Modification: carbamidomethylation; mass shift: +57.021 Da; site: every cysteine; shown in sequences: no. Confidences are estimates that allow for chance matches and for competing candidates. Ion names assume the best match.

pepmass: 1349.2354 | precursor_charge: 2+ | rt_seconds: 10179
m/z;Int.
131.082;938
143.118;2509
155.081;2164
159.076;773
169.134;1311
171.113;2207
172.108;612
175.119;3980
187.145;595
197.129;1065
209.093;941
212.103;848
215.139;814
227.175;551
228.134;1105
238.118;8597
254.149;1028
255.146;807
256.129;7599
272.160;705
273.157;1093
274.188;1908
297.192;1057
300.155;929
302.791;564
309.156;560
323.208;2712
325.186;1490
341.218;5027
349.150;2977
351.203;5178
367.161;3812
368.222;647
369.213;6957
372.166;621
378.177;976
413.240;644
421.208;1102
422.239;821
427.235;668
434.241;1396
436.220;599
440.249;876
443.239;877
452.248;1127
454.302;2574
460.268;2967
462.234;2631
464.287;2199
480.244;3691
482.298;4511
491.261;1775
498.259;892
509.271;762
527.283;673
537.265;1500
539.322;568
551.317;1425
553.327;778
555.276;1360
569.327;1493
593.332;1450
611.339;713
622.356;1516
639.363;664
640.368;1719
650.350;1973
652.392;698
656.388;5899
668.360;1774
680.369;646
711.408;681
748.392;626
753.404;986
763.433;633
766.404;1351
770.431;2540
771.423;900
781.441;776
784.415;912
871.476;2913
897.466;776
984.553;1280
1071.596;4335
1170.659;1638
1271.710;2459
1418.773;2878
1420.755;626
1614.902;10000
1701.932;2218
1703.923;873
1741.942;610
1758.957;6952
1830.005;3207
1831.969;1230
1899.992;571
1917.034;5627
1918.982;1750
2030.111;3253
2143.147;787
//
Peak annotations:
- y1, 175.12
- y2, 274.19
- y3, 460.27
- y5, 656.39
- y6, 770.43
- y7, 871.48
- y8, 984.55
- y9, 1071.60
- y10, 1170.66
- y11, 1271.71
- y12, 1418.77
- y14, 1614.90
- y15, 1701.93
- y16, 1758.96
- y17, 1830.01
- y18, 1917.03
- y19, 2030.11
- b2, 171.11
- b3, 300.16
- b6, 555.28
- b7, 668.36
- b8, 781.44
- y3-NH3, 443.24
- y5-NH3, 639.36
- y6-NH3, 753.40
- y16-NH3, 1741.94
- y18-NH3, 1899.99
- b5-H2O, 436.22
- b6-H2O, 537.27
- b7-H2O, 650.35
- b8-H2O, 763.43
- a2, 143.12
- a3, 272.16
- a6, 527.28
- a7, 640.37
- int(GT-CO), 131.08
- int(PG), 155.08
- int(GT), 159.08
- int(PV-CO), 169.13
- int(TI-CO), 187.15
- int(PV), 197.13
- int(NP), 212.10
- int(TI), 215.14
- int(IL), 227.18
- int(PGT-H2O), 238.12
- int(PGT), 256.13
- int(PGTI), 369.21
- int(PGTIL), 482.30
- int(PGTILS), 569.33
Possible peptides: {"AVEPGTILSAGSPVFTVSLTNPVWVR": "99%"}
Chemical formula: C124H197N31O36
Backbone bonds with an ion: 20 of 25
Source protein: HlyD-family secretion protein (PMI0618, B4ESV8)
Location: 218-243
Residues whose order the peaks leave open: A1-V2, P4-T6, P13-V14, P22-V23

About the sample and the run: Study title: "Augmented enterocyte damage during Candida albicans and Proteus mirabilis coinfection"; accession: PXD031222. Species listed for the study: Candida albicans and Proteus mirabilis HI4320. The sample: strain: HI4320; medium: KBM cell culture medium; treatment: none (unconditioned medium); time: 5 h. Enzyme used for proteolysis: trypsin. These spectra were measured on Q Exactive HF.